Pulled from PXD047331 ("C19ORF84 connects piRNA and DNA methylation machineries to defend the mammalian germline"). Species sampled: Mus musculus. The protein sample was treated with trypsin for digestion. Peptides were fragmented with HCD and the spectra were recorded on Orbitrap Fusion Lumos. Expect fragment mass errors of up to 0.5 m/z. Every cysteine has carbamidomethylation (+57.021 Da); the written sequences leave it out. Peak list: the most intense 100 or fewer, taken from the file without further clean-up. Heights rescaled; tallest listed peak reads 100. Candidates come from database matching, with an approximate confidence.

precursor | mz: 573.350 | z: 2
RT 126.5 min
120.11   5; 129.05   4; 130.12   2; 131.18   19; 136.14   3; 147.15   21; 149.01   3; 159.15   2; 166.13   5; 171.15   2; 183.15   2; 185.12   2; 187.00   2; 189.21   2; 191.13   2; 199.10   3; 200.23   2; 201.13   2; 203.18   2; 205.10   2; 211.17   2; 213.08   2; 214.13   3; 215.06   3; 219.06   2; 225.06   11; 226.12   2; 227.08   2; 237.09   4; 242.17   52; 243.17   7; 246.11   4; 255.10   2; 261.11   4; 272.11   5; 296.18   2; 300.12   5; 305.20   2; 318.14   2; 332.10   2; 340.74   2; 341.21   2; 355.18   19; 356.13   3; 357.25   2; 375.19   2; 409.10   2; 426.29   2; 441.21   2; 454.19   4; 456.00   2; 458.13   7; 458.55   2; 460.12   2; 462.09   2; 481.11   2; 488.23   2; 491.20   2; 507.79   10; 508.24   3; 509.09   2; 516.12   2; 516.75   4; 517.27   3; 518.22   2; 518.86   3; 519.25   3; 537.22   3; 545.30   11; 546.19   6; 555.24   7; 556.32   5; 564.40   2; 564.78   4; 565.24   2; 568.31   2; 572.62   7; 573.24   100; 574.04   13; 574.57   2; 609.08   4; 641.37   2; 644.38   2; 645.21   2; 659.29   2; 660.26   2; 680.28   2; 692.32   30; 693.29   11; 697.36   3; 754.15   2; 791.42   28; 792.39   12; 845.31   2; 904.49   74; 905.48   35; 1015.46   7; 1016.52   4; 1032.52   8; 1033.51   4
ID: IQLVFGLEVK 99%
Theoretical neutral mass: 1144.6856 Da
Intensity explained: 53%
Bonds covered: 9 of 9
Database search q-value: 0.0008
Protein: Melanoma-associated antigen B4 (Mageb4, A2A9R3)
Protein positions: 160-169
Species: Mus musculus
Observed mass: 1144.685 Da
Order taken from the database: none
Fragment ions: 904.49 y8, 242.17 b2, 905.48 y8 isotope, 692.32 y6, 791.42 y7, 147.15 y1, 355.18 b3, 792.39 y7 isotope, 225.06 b2-NH3, 693.29 y6 isotope, 545.30 y5, 507.79 y9-H2O++, 1032.52 y9, 1015.46 y9-NH3, 120.11 Imm-F, 454.19 b4, 1033.51 y9 isotope, 1016.52 y9-NH3 isotope, 129.05 y1-H2O, 246.11 y2, 214.13 a2, 356.13 b3 isotope, 375.19 y3, 426.29 a4, 641.37 b6-NH3, 488.23 y4